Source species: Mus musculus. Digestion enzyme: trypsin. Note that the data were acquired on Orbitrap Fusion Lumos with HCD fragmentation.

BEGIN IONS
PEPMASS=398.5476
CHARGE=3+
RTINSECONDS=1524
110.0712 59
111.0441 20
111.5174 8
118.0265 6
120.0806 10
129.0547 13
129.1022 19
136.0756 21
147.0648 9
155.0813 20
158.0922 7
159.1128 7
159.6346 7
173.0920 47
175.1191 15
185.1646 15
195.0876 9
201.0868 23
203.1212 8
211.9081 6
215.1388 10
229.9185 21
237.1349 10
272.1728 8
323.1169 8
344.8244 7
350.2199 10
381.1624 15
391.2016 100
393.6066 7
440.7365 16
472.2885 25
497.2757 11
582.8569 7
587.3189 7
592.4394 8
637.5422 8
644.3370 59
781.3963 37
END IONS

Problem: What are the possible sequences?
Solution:
- AEIVHGDLSPR [0.99]

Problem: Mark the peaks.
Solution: 110.0712 immonium H; 158.0922 y1-NH3; 173.0920 a2; 175.1191 y1; 195.0876 internal HG; 201.0868 b2; 237.1349 internal VH; 272.1728 y2; 350.2199 internal IVH; 391.2016 y7²⁺; 440.7365 y8²⁺; 472.2885 y4; 497.2757 y9²⁺; 587.3189 y5; 644.3370 y6; 781.3963 y7

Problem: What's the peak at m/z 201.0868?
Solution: The peak at m/z 201.0868 is assigned to b2, which represents the first 2 residues (AE), charge 1+.